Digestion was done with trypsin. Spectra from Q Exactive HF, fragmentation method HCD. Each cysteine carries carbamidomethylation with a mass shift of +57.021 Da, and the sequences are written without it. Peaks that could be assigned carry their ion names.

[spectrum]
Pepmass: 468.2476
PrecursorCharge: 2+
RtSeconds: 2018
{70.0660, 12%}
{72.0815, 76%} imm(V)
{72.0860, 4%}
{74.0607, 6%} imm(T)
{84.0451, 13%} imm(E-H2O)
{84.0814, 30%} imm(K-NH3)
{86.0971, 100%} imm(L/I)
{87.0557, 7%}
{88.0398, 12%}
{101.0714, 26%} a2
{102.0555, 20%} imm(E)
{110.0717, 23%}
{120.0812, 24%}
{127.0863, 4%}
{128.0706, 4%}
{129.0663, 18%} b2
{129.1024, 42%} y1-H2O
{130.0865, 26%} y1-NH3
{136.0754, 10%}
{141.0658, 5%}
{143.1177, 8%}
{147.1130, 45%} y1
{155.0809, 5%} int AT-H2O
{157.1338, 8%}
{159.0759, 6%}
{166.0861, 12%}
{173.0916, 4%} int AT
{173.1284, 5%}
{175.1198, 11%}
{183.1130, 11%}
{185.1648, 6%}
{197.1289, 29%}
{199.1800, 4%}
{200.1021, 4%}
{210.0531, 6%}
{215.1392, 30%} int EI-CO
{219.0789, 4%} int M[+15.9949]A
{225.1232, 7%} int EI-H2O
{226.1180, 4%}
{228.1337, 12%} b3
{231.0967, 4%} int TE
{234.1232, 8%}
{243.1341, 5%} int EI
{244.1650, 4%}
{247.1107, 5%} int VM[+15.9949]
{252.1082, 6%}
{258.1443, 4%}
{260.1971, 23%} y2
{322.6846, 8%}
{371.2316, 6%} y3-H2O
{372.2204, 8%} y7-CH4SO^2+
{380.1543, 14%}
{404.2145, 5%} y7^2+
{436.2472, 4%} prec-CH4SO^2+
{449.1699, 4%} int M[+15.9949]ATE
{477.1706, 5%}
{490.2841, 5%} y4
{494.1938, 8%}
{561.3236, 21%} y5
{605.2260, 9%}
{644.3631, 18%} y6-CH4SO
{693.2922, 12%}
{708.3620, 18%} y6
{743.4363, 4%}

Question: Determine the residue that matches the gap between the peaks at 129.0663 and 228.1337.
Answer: The interval measures 99.0674 and matches valine (V), residue mass 99.0684.

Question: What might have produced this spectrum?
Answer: {"GAVM[+15.9949]ATEIK": "very high"}

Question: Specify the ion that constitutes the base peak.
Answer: For m/z 86.0971, the assignment is imm(L/I): the immonium ion of leucine or isoleucine.

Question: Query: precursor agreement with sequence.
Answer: The calculated m/z is 468.2470, so the error is +1.4 ppm.